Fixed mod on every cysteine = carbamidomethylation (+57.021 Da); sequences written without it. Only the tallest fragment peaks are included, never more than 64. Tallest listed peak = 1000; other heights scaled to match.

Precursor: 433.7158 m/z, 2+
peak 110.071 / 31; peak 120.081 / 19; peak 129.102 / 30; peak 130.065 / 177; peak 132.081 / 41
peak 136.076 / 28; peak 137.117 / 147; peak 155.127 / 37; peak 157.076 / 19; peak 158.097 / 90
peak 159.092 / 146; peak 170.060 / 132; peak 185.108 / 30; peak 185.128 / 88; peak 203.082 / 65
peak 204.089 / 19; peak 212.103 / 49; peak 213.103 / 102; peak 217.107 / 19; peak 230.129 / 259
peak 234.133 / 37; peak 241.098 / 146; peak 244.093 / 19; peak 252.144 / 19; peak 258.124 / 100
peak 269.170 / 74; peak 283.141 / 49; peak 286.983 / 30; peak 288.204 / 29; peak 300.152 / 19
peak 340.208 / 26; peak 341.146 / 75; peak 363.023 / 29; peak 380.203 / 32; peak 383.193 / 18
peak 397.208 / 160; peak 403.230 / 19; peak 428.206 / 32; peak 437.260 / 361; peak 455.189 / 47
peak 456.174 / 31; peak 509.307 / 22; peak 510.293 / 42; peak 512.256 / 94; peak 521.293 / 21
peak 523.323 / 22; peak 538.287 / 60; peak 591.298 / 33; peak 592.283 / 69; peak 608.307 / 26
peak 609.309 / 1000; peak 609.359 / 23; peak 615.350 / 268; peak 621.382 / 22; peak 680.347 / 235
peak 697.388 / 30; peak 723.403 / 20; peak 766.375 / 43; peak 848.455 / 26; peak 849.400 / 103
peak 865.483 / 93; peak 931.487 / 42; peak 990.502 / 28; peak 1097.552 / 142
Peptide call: WAPNENK(+8.01)
Confidence in the match: 0.99
Mass error: -0.4 ppm
Intensity explained: 45%
Bonds covered: 5 of 6
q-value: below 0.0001
Taxon: Homo sapiens
Precursor neutral mass: 865.417 Da
Order not shown by the fragments: N4-E5
Interpreted peaks: 137.117: y1-H2O, 155.127: y1, 159.092: immonium W, 230.129: a2, 252.144: y2-NH3, 258.124: b2, 269.170: y2, 283.141: int. APN, 341.146: int. PNE, 380.203: y3-H2O, 455.189: int. PNEN, 512.256: y4, 591.298: y5-H2O, 592.283: y5-NH3, 609.309: y5, 680.347: y6

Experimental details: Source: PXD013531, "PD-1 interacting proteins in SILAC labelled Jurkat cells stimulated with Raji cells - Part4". The biological source of the sample is Homo sapiens. Sample conditions: strain: Jurkat T cells with heavy-labelled Raji B cells; material: PD-1-OST affinity-purified complexes from cell lysate; extract: Strep-Tactin affinity purification. Proteolytic enzyme: trypsin. Spectrometer: Orbitrap Fusion Lumos. Multiply charged fragments may be listed at their singly charged m/z, since the data were charge-deconvoluted.